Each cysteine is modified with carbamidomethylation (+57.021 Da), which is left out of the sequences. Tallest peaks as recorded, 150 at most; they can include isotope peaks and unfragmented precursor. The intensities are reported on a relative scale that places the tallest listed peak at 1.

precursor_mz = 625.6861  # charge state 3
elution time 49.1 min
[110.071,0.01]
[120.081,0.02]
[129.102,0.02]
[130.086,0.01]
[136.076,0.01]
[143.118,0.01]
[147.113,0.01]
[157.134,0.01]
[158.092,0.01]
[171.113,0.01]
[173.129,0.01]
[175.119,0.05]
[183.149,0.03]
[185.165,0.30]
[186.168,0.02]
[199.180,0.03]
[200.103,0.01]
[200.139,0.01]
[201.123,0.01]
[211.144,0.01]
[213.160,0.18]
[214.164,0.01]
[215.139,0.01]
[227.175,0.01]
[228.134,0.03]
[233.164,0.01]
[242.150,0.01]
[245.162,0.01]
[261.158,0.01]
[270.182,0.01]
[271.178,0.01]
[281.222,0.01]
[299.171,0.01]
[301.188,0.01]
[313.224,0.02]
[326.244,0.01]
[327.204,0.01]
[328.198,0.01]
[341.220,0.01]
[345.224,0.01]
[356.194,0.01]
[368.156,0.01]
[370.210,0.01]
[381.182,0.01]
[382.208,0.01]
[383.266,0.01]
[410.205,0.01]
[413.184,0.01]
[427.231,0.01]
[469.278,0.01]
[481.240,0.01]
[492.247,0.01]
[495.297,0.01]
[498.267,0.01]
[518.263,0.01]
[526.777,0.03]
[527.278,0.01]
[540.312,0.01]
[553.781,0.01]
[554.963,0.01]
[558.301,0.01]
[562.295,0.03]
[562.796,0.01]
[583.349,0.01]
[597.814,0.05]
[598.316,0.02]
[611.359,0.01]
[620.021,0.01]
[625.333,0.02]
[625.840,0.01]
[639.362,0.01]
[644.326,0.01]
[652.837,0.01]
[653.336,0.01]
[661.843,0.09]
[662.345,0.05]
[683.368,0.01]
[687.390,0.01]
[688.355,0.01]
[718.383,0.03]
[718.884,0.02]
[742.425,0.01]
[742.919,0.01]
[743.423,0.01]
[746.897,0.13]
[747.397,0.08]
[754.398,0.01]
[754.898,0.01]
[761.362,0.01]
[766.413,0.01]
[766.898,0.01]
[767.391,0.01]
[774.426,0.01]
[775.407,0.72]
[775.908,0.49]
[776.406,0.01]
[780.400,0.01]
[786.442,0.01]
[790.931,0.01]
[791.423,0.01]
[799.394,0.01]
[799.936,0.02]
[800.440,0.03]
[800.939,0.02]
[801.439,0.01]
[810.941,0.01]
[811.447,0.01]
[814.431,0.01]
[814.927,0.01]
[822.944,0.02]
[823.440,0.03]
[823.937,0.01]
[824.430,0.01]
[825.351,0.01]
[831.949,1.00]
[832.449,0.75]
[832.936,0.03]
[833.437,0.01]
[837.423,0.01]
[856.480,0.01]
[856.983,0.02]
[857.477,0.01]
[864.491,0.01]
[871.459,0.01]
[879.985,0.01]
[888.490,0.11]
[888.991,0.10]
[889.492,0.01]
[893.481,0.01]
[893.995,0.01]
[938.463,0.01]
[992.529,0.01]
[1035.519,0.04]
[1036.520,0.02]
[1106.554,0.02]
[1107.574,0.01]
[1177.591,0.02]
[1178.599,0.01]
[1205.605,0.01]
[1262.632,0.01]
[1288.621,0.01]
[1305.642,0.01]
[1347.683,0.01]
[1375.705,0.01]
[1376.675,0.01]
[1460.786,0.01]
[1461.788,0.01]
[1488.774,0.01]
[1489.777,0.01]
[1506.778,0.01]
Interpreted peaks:
| m/z | ion |
|---|---|
| 175.119 | y1 +R |
| 345.224 | y3 +GI |
| 639.362 | y5 +FF |
| 799.394 | y6 +C |
| 526.777 | y8++ +PR |
| 562.295 | y9++ +A |
| 597.814 | y10++ +A |
| 661.843 | y11++ +Q |
| 718.383 | y12++ +L |
| 746.897 | y13++ +G |
| 775.407 | y14++ +G |
| 831.949 | y15++ +L |
| 888.490 | y16++ +L |
| 213.160 | b2 +VL |
| 326.244 | b3 +L |
| 383.266 | b4 +G |
| 158.092 | y1-NH3 |
| 271.178 | y2-NH3 |
| 328.198 | y3-NH3 |
| 938.463 | y7-NH3 |
| 1035.519 | y8-NH3 |
| 518.263 | y8-NH3++ |
| 1106.554 | y9-NH3 |
| 553.781 | y9-NH3++ |
| 1177.591 | y10-NH3 |
| 1305.642 | y11-NH3 |
| 653.336 | y11-NH3++ |
| 766.898 | y14-NH3++ |
| 823.440 | y15-NH3++ |
| 879.985 | y16-NH3++ |
| 185.165 | a2 |
| 143.118 | internal LG-CO |
| 171.113 | internal LG |
| 199.180 | internal LL-CO |
| 200.103 | internal QA |
| 227.175 | internal LL |
| 228.134 | internal LGG |
| 242.150 | internal LQ |
| 299.171 | internal GLQ |
| 341.220 | internal LLGG |
| 356.194 | internal GGLQ |
| 370.210 | internal GLQA |
| 120.081 | imm. F |
| 186.168 | a2 isotope |
| 214.164 | b2 isotope |
| 527.278 | y8++ isotope |
| 562.796 | y9++ isotope |
| 598.316 | y10++ isotope |
| 662.345 | y11++ isotope |
| 718.884 | y12++ isotope |
| 747.397 | y13++ isotope |
| 775.908 | y14++ isotope |
| 776.406 | y14++ 2nd isotope |
| 823.937 | y15-NH3++ isotope |
| 832.449 | y15++ isotope |
| 888.991 | y16++ isotope |
| 889.492 | y16++ 2nd isotope |
| 1036.520 | y8-NH3 isotope |
| 1178.599 | y10-NH3 isotope |
Peptide call: VLLGGLQAAPRCFFGIR
Match probability: 99%
PTMs: only the fixed ones
Error: +0.8 ppm
Matched intensity: 88%
Backbone bonds with an ion: 13 of 16

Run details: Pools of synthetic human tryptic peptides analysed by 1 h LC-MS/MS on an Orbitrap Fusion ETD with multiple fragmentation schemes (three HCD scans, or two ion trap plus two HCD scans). The sample: run type: standard. The technique used to fragment the peptides was HCD. Origin: chemical peptide synthesis.